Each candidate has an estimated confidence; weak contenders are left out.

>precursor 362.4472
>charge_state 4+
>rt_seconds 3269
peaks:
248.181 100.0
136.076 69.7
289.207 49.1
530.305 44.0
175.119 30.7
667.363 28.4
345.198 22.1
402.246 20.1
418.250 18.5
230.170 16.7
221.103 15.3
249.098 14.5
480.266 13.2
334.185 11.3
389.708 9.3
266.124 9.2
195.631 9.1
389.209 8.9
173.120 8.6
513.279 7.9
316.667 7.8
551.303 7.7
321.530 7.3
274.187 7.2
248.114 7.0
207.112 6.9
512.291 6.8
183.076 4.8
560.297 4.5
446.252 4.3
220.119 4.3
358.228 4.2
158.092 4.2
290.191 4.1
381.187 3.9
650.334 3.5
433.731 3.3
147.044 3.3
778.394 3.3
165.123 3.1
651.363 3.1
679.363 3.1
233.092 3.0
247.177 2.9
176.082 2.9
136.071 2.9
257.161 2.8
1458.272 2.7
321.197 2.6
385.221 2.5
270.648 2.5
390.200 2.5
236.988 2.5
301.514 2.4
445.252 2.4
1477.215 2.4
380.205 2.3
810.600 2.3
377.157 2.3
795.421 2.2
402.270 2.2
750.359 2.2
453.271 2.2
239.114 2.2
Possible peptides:
1) [TMT6plex]-TSYAQHQQVR - 0.99
Mods: a TMT 6/10/11-plex tag on the N-terminus
Formula: C59[13C]4H100N19[15N]O19
Intensity explained: 44%
Backbone bonds with an ion: 8 of 9
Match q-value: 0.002
Precursor neutral mass: 1445.760 Da
Fragment matches: 175.119 -> y1, 274.187 -> y2, 402.246 -> y3, 530.305 -> y4, 667.363 -> y5, 334.185 -> y5++, 795.421 -> y6, 433.731 -> y7++, 418.250 -> b2, 158.092 -> y1-NH3, 257.161 -> y2-NH3, 385.221 -> y3-NH3, 512.291 -> y4-H2O, 513.279 -> y4-NH3, 650.334 -> y5-NH3, 778.394 -> y6-NH3, 266.124 -> int. QH, 136.076 -> Y immonium, 230.170 -> cleaved tag

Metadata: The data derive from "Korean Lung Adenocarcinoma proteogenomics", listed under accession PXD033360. The sample originates from Homo sapiens. Recorded for this sample: material: lung tissue; clinical group: never-smoker lung adenocarcinoma without EGFR or ALK alteration; extract: tryptic peptides, high-pH reversed-phase fraction, global proteome; fraction: 9. Digestion of the proteins employed trypsin. For these measurements the instrument was Q Exactive and fragmentation was done by HCD.